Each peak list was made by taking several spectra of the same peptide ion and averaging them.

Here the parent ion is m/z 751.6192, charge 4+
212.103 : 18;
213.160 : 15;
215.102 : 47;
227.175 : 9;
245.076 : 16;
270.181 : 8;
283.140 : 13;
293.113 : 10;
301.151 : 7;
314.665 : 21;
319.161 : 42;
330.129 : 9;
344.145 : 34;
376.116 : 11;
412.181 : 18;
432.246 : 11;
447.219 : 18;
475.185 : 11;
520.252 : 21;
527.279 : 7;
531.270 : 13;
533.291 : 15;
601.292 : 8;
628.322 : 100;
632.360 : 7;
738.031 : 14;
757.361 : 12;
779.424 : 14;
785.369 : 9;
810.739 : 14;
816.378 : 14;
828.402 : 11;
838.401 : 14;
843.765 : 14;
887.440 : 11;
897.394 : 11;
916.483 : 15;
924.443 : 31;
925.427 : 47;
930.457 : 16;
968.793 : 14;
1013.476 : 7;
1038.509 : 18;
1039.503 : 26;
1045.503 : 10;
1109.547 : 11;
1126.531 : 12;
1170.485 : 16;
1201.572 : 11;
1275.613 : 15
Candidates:
  VDEMVTVRDITLTSTC[+57.0215]EHHFVTIDGK, confident, 99%
Formula: C128H207N35O44S2; Bond coverage: 15 of 25; Source protein: GTP cyclohydrolase 1 (folE, P0A6T5); Protein's organism: Escherichia coli; Residues whose order the peaks leave open: T6-R8, I10-L12, T13-E17, D24-K26
Peak labels:
215.102	b2
301.151	y3-H2O
319.161	y3
344.145	b3
376.116	internal DEM
432.246	y4
475.185	b4
527.279	y9²⁺
533.291	y5
632.360	y6
779.424	y7
810.739	y21³⁺
816.378	y14²⁺
843.765	y22³⁺
887.440	y23³⁺
916.483	y8
930.457	b8
968.793	y25³⁺
1045.503	b9

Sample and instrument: The sample is from Escherichia coli. For these spectra the fragmentation method was HCD.